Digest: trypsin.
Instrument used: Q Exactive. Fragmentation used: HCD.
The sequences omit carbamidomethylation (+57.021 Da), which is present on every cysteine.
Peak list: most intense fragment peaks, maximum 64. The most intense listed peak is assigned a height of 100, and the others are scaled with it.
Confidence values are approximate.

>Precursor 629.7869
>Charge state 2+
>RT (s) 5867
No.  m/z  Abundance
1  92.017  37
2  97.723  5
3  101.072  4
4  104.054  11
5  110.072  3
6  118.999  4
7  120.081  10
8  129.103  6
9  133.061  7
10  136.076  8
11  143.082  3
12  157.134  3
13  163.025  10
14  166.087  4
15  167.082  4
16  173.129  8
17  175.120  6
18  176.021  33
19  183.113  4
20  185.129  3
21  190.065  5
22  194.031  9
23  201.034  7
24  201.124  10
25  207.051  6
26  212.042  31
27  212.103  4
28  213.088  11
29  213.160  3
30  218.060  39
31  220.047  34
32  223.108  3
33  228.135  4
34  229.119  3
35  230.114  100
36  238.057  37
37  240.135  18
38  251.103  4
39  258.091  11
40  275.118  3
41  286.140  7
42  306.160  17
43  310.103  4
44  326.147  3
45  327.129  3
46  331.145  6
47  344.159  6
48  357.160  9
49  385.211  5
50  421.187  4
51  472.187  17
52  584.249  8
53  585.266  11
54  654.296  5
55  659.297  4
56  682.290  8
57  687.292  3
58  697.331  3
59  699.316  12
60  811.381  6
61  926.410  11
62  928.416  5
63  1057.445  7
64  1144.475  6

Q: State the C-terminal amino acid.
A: Asparagine (N)

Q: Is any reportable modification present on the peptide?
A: None.

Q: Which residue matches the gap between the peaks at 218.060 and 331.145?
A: The peaks are 113.085 apart, matching leucine or isoleucine (L/I) with residue mass 113.084.

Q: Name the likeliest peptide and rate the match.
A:
1. GCLPCVDLNPN - near certain, 99%

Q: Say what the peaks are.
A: 133.061 y1; 230.114 y2; 344.159 y3; 928.416 y8; 218.060 b2; 331.145 b3; 687.292 b6; 212.103 y2-H2O; 213.088 y2-NH3; 326.147 y3-H2O; 327.129 y3-NH3; 190.065 a2; 357.160 internal PCV; 472.187 internal PCVD; 699.316 internal PCVDLN

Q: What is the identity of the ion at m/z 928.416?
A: The ion y8 gives the peak at m/z 928.416; it corresponds to the last 8 residues (PCVDLNPN), charge 1+.

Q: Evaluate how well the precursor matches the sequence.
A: Calculation gives m/z 629.7814, hence an error of +8.8 ppm.